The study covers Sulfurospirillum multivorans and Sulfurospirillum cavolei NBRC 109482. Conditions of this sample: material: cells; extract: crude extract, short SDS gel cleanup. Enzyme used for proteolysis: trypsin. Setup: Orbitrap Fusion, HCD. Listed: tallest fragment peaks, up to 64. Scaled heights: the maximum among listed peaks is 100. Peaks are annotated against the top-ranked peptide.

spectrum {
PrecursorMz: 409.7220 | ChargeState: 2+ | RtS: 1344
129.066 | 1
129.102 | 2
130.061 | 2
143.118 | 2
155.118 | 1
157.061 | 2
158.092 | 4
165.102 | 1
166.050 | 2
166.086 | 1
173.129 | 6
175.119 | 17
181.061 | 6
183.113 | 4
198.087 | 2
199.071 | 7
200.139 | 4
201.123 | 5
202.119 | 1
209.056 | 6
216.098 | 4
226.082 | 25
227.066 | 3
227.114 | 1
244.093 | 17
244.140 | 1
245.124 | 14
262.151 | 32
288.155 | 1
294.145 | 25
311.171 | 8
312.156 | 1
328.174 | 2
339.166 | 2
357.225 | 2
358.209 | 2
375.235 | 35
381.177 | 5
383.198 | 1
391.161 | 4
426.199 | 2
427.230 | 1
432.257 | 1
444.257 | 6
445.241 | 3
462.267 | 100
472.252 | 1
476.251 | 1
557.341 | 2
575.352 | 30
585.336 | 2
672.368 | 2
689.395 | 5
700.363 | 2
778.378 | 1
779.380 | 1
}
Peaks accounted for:
175.119 y1
262.151 y2
375.235 y3
462.267 y4
575.352 y5
689.395 y6
244.093 b2
158.092 y1-NH3
244.140 y2-H2O
245.124 y2-NH3
357.225 y3-H2O
358.209 y3-NH3
444.257 y4-H2O
445.241 y4-NH3
557.341 y5-H2O
672.368 y6-NH3
226.082 b2-H2O
227.066 b2-NH3
339.166 b3-H2O
426.199 b4-H2O
216.098 a2
173.129 int IS-CO
183.113 int IS-H2O
201.123 int IS
288.155 int SIS
Candidates:
1) ENISISR, very high
Formula: C33H59N11O13; Calculated monoisotopic mass: 817.4294 Da; Precursor error: +0.1 ppm; Bond coverage: 6 of 6; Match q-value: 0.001; Protein's organism: Sulfurospirillum multivorans; Precursor neutral mass: 817.429 Da